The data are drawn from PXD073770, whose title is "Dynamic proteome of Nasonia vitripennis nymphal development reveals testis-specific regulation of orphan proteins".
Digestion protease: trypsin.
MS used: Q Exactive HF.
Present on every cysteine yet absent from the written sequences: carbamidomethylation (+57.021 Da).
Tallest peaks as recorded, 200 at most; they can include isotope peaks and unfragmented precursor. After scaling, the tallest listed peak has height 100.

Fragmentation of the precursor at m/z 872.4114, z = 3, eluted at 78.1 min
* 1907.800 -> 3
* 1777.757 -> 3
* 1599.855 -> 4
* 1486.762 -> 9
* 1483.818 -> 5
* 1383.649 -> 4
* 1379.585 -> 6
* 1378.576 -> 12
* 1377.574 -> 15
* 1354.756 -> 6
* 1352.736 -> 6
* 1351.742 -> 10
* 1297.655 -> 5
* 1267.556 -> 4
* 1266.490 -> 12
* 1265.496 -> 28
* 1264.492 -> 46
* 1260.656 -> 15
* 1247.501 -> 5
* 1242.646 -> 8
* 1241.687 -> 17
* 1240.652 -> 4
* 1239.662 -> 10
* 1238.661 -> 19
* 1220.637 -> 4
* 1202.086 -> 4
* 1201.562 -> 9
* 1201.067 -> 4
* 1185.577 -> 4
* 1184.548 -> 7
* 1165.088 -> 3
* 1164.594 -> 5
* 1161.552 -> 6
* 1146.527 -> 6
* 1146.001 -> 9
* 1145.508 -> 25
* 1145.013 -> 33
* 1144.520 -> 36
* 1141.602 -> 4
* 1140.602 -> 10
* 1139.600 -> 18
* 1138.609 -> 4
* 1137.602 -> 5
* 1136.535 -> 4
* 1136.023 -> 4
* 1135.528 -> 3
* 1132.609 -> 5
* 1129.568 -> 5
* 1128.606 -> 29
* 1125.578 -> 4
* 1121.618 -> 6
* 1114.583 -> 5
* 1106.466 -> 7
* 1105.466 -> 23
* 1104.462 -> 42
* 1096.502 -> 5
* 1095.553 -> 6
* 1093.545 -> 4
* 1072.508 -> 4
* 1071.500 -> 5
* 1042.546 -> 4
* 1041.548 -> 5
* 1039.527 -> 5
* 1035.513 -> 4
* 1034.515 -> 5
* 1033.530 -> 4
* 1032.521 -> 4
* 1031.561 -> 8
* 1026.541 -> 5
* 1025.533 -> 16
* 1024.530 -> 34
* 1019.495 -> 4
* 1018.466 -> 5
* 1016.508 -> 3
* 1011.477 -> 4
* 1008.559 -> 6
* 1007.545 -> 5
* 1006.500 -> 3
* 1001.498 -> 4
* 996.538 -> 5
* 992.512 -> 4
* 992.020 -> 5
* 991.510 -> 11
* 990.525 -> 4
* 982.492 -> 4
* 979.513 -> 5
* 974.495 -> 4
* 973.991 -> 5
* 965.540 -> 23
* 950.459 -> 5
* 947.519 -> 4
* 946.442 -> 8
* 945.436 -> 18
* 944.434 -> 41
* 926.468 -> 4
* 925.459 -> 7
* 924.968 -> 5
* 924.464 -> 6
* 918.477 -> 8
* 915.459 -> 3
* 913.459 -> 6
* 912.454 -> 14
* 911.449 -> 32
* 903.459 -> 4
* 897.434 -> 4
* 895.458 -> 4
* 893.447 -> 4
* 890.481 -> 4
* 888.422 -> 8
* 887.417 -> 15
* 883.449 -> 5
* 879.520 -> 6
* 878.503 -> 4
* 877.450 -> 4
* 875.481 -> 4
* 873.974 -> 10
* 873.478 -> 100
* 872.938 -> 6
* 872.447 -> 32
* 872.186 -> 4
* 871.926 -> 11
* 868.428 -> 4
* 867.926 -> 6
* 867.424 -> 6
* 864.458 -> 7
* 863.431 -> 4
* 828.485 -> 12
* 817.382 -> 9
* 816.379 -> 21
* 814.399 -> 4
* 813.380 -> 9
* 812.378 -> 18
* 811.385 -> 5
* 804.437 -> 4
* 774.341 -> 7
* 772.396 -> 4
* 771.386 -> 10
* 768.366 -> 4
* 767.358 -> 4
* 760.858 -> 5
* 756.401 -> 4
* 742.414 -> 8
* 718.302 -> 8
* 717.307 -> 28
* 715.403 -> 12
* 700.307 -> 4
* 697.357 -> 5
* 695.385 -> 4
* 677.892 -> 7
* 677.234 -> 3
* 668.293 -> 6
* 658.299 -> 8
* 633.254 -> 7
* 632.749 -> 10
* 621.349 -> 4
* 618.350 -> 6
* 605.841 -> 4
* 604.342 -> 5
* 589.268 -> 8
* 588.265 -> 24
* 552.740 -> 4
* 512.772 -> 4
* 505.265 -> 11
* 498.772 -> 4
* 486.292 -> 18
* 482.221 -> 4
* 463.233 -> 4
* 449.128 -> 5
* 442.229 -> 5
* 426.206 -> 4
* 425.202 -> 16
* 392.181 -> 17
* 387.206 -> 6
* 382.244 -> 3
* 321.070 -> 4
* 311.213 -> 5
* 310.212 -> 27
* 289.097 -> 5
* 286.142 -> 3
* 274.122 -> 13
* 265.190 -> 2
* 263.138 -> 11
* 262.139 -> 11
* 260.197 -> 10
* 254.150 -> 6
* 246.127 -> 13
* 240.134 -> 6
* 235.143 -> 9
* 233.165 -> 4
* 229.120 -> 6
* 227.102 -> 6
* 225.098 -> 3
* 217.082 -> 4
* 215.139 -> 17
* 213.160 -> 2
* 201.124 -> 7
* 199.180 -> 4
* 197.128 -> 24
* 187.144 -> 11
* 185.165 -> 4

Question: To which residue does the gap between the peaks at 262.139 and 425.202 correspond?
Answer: Gap: 163.063 | Match: tyrosine (Y) | Residue mass: 163.063

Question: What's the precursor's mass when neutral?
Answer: The expression (m/z − 1.00728) × 3 evaluates to 2614.212 Da.

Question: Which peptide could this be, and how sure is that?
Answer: LTLPGVKEGEDVLCCGAVEYYDK
Est. probability: 90%

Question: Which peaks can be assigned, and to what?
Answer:
- 1264.49: y10+
- 1104.46: y9+
- 944.43: y8+
- 1144.52: y20++
- 1145.01: y20++ 13C
- 717.31: y5+
- 1265.50: y10+ 13C
- 310.21: b3-H2O+
- 1145.51: y20++ 13C2
- 197.13: b2-H2O+
- 588.27: y4+
- 1105.47: y9+ 13C
- 816.38: y6+
- 1238.66: b12+
- 1139.60: b11+
- 945.44: y8+ 13C
- 215.14: b2+
- 392.18: VEY internal
- 425.20: y3+
- 1377.57: y11+
- 887.42: y7+
- 1266.49: y10+ 13C2
- 1378.58: y11+ 13C
- 187.14: a2+
- 262.14: y2+
- 632.75: y10++
- 1140.60: b11+ 13C
- 1239.66: b12+ 13C
- 1351.74: b13+
- 817.38: y6+ 13C
- 1146.00: y20++ 13C3
- 589.27: y4+ 13C
- 946.44: y8+ 13C2
- 888.42: y7+ 13C
- 1106.47: y9+ 13C2
- 633.25: y10++ 13C
- 1379.59: y11+ 13C2
- 1352.74: b13+ 13C
- 254.15: PGV internal
- 1007.55: b10-NH3+
- 311.21: b3-H2O+ 13C
- 449.13: CCGA internal
- 289.10: CGA internal
- 878.50: b9-NH3+
- 426.21: y3+ 13C
- 1141.60: b11+ 13C2
- 552.74: y9++
- 382.24: PGVK internal